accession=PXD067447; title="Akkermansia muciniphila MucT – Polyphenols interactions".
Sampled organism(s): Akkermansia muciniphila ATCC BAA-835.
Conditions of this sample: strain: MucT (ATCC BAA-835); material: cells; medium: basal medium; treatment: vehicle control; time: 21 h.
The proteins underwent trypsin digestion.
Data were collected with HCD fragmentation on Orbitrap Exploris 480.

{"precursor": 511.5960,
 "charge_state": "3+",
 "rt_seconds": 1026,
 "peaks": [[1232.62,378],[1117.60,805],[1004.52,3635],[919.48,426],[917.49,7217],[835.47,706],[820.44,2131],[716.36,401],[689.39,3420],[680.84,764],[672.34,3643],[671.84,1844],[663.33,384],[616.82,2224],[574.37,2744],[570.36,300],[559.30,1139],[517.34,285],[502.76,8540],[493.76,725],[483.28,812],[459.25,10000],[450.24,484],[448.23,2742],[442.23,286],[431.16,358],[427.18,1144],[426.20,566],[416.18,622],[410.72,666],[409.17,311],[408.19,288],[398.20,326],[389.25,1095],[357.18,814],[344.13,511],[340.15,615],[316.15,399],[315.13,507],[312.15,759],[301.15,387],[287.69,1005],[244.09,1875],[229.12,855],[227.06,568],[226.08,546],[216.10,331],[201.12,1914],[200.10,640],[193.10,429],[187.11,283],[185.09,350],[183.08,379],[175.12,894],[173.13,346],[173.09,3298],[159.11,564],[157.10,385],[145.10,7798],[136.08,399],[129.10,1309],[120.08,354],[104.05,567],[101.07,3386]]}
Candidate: TAQDISPMDGKTLR
ID confidence: confident
Formula: C63H109N19O23S
Error: -0.2 ppm
Bonds covered: 12 of 13
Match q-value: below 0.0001
From protein: Cysteine--tRNA ligase (cysS, B2UQX2)
Residues: 11-24
Peak identities: 459.25: y8(2+), 502.76: y9(2+), 145.10: a2, 917.49: y8, 672.34: y12-17(2+), 1004.52: y9, 689.39: y6, 101.07: imm. Q, 173.09: b2, 574.37: y5, 616.82: y11(2+), 820.44: y7, 201.12: internal-IS, 244.09: internal-QD, 671.84: y12-18(2+), 559.30: y10(2+), 389.25: y3, 287.69: y5(2+), 175.12: y1, 357.18: internal-QDI, 1117.60: y10, 680.84: y12(2+), 493.76: y9-18(2+), 410.72: y7(2+), 200.10: internal-AQ, 416.18: b4, 104.05: imm. M, 344.13: internal-PMD, 315.13: internal-AQD, 450.24: y8-18(2+), 716.36: y13(2+), 316.15: internal-DIS, 301.15: b3, 157.10: internal-SP-28, 1232.62: y11, 431.16: internal-SPMD, 185.09: internal-SP, 173.13: internal-IS-28, 216.10: internal-QD-28, 517.34: y4